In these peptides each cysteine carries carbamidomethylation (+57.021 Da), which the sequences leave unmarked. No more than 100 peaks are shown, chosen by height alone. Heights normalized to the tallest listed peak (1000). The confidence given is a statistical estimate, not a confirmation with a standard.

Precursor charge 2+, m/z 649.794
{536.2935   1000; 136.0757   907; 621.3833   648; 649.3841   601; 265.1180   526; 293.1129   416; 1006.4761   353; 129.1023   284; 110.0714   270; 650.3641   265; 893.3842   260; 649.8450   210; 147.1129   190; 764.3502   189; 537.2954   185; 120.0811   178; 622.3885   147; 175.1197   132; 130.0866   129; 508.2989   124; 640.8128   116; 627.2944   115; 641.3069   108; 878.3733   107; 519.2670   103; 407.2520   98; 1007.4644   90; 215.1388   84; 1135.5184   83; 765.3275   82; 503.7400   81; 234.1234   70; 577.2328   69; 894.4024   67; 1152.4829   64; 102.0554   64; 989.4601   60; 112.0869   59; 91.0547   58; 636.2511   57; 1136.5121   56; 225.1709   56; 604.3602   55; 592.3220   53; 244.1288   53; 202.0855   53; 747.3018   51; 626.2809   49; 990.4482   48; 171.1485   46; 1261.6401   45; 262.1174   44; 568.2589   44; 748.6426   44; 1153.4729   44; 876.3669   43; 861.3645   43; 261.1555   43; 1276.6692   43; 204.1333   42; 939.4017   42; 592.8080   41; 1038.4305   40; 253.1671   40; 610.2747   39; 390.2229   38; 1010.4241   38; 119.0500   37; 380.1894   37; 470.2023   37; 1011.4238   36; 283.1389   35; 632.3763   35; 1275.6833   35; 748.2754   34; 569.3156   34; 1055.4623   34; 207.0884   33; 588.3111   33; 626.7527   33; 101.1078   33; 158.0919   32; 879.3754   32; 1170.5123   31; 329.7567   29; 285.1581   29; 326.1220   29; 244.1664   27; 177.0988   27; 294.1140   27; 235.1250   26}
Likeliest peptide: none found
Measured neutral mass: 1297.573 Da

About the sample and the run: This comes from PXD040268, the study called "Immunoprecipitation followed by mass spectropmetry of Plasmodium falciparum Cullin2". The sample was prepared from Plasmodium falciparum 3D7. The sample: material: asexual blood-stage parasites (saponin-isolated); genotype: PfCullin-2-cDDHA knock-in (HA-tagged); treatment: bait PfCullin-2-HA; extract: anti-HA immunoprecipitate. The protease used was trypsin. Tandem mass spectra were obtained on Q Exactive HF by means of HCD fragmentation.